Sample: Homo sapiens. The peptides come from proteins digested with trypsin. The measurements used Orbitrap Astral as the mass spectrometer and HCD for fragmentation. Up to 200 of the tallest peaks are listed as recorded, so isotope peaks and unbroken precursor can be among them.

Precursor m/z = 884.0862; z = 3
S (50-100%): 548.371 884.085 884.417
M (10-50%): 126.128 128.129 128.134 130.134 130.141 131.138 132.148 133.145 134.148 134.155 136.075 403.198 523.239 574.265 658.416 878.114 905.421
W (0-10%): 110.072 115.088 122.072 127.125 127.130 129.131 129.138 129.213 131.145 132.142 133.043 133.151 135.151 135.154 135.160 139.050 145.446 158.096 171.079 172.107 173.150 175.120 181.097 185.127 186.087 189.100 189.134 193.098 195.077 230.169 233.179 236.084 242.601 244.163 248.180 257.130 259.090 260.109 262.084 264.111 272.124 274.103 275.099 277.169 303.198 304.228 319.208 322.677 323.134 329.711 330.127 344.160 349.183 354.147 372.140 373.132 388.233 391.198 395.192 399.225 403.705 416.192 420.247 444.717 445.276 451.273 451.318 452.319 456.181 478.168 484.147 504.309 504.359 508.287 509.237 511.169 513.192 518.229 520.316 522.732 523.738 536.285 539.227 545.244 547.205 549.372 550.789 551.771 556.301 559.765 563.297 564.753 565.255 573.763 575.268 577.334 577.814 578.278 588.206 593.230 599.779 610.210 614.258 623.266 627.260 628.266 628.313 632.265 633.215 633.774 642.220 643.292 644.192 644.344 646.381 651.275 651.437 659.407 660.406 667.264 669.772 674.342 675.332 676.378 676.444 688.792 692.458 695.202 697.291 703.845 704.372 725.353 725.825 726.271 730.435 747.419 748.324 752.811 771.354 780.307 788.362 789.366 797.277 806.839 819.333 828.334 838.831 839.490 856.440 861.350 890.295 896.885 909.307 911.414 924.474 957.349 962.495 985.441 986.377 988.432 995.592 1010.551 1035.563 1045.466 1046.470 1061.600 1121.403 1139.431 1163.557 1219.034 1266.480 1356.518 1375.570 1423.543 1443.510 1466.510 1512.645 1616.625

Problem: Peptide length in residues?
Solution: Length: 17 residues.

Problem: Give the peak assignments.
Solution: 110.07 = H immonium, 126.13 = reporter ion, 127.13 = reporter ion, 127.13 = reporter ion, 128.13 = reporter ion, 128.13 = reporter ion, 129.13 = reporter ion, 129.14 = reporter ion, 130.13 = reporter ion, 130.14 = reporter ion, 131.14 = reporter ion, 131.15 = reporter ion, 132.14 = reporter ion, 132.15 = reporter ion, 133.04 = C(cam) immonium, 133.15 = reporter ion, 133.15 = reporter ion, 134.15 = reporter ion, 134.16 = reporter ion, 135.15 = reporter ion, 135.15 = reporter ion, 135.16 = reporter ion, 136.08 = Y immonium, 272.12 = int(DGV), 373.13 = int(DQE), 391.20 = int(VYQ), 420.25 = y_4 2+, 451.32 = y_1, 508.29 = a_2, 523.24 = b_6 2+, 523.74 = b_6 2+ M+1, 536.29 = b_2, 548.37 = y_2, 549.37 = y_2 M+1, 564.75 = b_7-H2O 2+, 565.26 = b_7-H2O 2+ M+1, 573.76 = b_7 2+, 574.27 = b_7 2+ M+1, 658.42 = y_3-H2O, 659.41 = y_3-NH3, 660.41 = y_3-NH3 M+1, 676.44 = y_3, 688.79 = b_9-NH3 2+, 697.29 = b_9 2+, 788.36 = b_4, 789.37 = b_4 M+1, 819.33 = b_11-H2O 2+, 828.33 = b_11 2+, 839.49 = y_4, 884.09 = prec 3+, 884.42 = prec 3+ M+1, 995.59 = y_6, 1045.47 = b_6, 1375.57 = b_9-H2O

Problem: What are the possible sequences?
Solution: (tmtpro)-AC(cam)HDQETC(cam)SFDGVYQPK(tmtpro) (prob. 99%)